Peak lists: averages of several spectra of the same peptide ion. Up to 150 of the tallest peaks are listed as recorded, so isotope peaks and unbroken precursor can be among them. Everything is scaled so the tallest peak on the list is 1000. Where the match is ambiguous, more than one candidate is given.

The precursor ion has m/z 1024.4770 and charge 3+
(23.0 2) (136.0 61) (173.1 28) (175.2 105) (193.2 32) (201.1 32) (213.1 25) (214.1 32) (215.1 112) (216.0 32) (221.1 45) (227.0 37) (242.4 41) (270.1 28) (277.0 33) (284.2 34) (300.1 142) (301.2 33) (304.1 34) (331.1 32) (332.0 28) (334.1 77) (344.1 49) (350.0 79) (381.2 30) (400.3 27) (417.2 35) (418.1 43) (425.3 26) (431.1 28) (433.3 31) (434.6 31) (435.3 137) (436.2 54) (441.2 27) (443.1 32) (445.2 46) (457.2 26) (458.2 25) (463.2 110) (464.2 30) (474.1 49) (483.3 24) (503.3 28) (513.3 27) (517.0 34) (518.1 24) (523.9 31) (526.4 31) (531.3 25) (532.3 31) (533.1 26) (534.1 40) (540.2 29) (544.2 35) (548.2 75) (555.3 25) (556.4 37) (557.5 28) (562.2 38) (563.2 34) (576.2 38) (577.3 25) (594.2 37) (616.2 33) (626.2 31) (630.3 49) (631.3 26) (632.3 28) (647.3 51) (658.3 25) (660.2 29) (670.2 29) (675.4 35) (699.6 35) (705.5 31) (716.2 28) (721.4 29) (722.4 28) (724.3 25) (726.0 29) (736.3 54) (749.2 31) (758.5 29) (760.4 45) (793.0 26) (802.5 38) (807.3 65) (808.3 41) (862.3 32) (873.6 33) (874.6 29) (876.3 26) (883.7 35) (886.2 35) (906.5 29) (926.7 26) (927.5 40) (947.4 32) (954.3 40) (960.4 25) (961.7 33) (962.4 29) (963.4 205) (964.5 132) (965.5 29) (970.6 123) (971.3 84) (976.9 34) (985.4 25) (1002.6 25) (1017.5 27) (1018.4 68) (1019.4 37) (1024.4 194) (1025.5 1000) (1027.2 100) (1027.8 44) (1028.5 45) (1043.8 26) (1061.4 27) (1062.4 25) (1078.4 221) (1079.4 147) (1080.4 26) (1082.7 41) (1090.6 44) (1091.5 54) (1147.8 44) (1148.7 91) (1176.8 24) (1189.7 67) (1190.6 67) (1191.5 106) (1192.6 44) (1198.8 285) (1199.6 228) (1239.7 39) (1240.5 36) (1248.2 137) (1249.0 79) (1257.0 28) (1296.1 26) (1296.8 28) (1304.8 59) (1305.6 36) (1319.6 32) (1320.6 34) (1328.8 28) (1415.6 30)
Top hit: LEGYLVTNQISSYC(cam)N(deam)HIN(deam)GVAGQNFDR
Estimated confidence: 80%
What each peak is: 1198.8 [y21^2], 1078.4 [y10], 963.4 [y9], 1079.4 [y10 M+1], 300.1 [b3], 1248.2 [y22^2], 964.5 [y9 M+1], 970.6 [y17^2], 215.1 [a2], 463.2 [b4], 1191.5 [y11], 175.2 [y1], 1027.2 [y18^2], 1148.7 [y20^2], 1018.4 [b9], 807.3 [y7], 136.0 [imm Y], 1091.5 [y19^2], 736.3 [y6], 445.2 [b4-H2O], 1192.6 [y11 M+1], 808.3 [y7 M+1], 927.5 [y16^2], 576.2 [b5], 802.5 [y14^2], 1019.4 [b9 M+1], 675.4 [b6], 464.2 [b4 M+1], 906.5 [y8], 1061.4 [y10-NH3]

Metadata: Sample: Zea mays. Precursor fragmentation: HCD. Fragment masses are of low resolution, good to about 0.5 m/z.